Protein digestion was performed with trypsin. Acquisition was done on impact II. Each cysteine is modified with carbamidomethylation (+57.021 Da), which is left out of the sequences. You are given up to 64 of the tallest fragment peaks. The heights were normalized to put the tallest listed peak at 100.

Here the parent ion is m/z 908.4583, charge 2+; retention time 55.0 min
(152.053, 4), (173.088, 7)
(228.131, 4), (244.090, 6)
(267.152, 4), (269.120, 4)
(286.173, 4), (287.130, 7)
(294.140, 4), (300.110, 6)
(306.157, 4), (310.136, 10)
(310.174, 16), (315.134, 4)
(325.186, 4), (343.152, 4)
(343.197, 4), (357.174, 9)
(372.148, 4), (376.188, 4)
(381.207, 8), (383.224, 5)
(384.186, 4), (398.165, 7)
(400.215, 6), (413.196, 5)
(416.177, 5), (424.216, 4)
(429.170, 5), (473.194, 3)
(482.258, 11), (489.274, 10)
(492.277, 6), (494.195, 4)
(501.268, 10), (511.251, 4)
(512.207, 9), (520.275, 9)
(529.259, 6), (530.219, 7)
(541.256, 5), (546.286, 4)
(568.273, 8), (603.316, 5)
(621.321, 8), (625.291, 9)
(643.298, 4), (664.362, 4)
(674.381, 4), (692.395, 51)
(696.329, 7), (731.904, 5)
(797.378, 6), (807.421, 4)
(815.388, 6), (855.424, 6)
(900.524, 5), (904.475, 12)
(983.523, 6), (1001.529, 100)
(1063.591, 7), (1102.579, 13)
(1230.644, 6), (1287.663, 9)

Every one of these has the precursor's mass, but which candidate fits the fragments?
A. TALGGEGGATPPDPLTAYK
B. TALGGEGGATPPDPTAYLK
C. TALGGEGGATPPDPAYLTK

A = TALGGEGGATPPDPLTAYK.

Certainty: very high, 99%
Fragment ions: internal-GGE = 244.09, b3 = 286.17, internal-PPD = 310.14, y2 = 310.17, b4-H2O = 325.19, b4 = 343.20, internal-LGGE = 357.17, y3 = 381.21, internal-PLTA = 383.22, b5 = 400.22, y4 = 482.26, y9^2 = 501.27, b6-H2O = 511.25, internal-PPDPL = 520.28, b6 = 529.26, internal-PLTAY = 546.29, b7-H2O = 568.27, internal-PPDPLT = 621.32, b8-H2O = 625.29, b8 = 643.30, y6-H2O = 674.38, y6 = 692.40, b9-H2O = 696.33, b10-H2O = 797.38, y7 = 807.42, b10 = 815.39, y8 = 904.48, y9-H2O = 983.52, y9 = 1001.53, y10 = 1102.58, y12 = 1230.64, y13 = 1287.66